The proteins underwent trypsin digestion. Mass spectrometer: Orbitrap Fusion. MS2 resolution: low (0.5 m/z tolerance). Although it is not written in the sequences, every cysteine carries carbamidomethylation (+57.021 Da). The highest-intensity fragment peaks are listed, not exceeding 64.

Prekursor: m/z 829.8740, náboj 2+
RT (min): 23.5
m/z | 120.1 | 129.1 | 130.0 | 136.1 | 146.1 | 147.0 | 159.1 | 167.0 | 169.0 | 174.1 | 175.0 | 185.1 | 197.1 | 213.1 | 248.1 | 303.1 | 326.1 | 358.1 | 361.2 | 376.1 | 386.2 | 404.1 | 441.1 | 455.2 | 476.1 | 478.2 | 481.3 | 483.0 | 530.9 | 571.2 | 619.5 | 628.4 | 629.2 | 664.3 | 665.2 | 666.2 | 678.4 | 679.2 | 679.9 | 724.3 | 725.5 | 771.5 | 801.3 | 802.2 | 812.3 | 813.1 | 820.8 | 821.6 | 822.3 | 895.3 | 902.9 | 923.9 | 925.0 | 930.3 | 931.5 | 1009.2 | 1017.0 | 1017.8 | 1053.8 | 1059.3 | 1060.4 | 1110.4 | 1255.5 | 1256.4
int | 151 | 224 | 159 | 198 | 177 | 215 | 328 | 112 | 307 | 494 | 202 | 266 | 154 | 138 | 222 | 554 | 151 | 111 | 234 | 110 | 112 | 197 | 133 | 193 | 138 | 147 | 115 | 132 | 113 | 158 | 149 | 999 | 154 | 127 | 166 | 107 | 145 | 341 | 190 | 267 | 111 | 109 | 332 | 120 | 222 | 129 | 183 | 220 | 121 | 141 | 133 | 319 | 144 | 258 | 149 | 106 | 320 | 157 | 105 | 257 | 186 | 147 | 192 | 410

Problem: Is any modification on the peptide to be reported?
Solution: Modified: yes (acetylation on the N-terminus).

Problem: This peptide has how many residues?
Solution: Residues: 14.

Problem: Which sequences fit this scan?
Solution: [Acetyl]-METPVEEHGMDLTK
Estimated confidence: secure

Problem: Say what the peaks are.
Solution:
* 129.1 = y1-H2O
* 146.1 = a1
* 147.0 = y1
* 174.1 = b1
* 248.1 = y2
* 303.1 = b2
* 361.2 = y3
* 376.1 = a3
* 386.2 = b3-H2O
* 404.1 = b3
* 476.1 = y4
* 628.4 = y11 2+
* 664.3 = y6
* 679.2 = y12 2+
* 801.3 = y7
* 802.2 = y7 isotope
* 820.8 = precursor-H2O 2+
* 930.3 = y8
* 931.5 = y8 isotope
* 1059.3 = y9
* 1060.4 = y9 isotope
* 1255.5 = y11